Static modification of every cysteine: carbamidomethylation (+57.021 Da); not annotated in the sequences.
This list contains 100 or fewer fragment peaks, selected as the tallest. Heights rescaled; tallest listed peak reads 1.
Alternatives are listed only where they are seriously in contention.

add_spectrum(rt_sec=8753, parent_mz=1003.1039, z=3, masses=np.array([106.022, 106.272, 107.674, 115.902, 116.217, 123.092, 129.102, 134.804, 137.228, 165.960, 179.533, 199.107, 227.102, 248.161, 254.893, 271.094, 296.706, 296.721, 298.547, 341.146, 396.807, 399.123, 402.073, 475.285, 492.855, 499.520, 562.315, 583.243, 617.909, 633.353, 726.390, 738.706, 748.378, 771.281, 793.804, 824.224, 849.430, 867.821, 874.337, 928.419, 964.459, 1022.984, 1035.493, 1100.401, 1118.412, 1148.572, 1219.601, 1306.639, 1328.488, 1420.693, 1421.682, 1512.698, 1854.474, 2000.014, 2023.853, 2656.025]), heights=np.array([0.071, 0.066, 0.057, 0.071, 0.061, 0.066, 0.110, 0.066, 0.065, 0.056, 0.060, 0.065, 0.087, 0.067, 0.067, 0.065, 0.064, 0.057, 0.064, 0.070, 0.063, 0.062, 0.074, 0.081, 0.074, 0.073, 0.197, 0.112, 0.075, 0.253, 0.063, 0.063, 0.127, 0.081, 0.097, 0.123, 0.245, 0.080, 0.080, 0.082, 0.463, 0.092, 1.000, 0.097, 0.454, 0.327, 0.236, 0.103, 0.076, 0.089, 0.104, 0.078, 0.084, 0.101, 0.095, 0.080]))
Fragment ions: {"248.161": "y2", "475.285": "y5", "562.315": "y6", "633.353": "y7", "748.378": "y8", "849.430": "y9", "964.459": "y10", "1035.493": "y11", "1148.572": "y12", "1219.601": "y13", "1306.639": "y14", "1420.693": "y15", "1118.412": "b10", "793.804": "b14(2+)", "129.102": "y1-H2O", "771.281": "b7-H2O", "1100.401": "b10-H2O", "199.107": "int(PE-CO)", "227.102": "int(PE)", "341.146": "int(PEN)", "583.243": "int(PENQN)"}
Best hit: EDEKGDDVDDPENQNSALADTDASGGLTK at M+1
Match confidence: 0.60
Not ruled out: EDEKGDDVDDPENQN(+0.98)SALADTDASGGLTK (confidence 0.20); EDEKGDDVDDPEN(+0.98)QNSALADTDASGGLTK (confidence 0.05)
Protein: A-kinase anchor protein 12 (AKAP12, Q02952)
Protein positions: 1697-1725
Measured neutral mass: 3006.290 Da (M+1 peak)

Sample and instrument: Material from Homo sapiens was analysed. The study asks how miR-625-3p causes oxaliplatin resistance in colorectal cancer cells. HCT116 cells with doxycycline-inducible miR-625-3p or control shRNA were treated or not with 16 µM oxaliplatin. They were compared by triple-SILAC proteome and phosphoproteome profiling in two parallel experiments of three labelled conditions, each done in triplicate. Sample details: strain: HCT116; material: cells; medium: SILAC RPMI 1640 with dialysed fetal bovine serum; extract: TiO2 phosphopeptide enrichment; method: triple SILAC, Q Exactive DDA Top10 phosphoproteome. enzyme=trypsin. Which fragmentation method? HCD.